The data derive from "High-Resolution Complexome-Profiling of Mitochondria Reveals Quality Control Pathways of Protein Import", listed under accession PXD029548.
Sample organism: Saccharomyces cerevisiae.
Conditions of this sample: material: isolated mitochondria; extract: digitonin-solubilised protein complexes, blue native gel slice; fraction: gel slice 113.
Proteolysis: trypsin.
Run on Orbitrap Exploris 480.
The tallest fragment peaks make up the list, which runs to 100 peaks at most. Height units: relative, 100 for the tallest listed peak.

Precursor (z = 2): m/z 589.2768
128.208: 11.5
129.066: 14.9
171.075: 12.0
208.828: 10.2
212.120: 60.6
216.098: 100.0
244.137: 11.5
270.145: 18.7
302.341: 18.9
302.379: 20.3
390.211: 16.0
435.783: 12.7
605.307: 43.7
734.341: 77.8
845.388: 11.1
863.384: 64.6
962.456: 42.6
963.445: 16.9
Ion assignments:
390.211	y4
605.307	y6 +SQ
734.341	y7 +E
863.384	y8 +E
962.456	y9 +V
216.098	b2 +TN
244.137	y2-H2O
845.388	y8-H2O
129.066	int. GA
Suggested sequence: TNVEESQGASR
Estimated probability: 0.99
Could also be: none in contention
Bonds covered: 5 of 10; Organism: Saccharomyces cerevisiae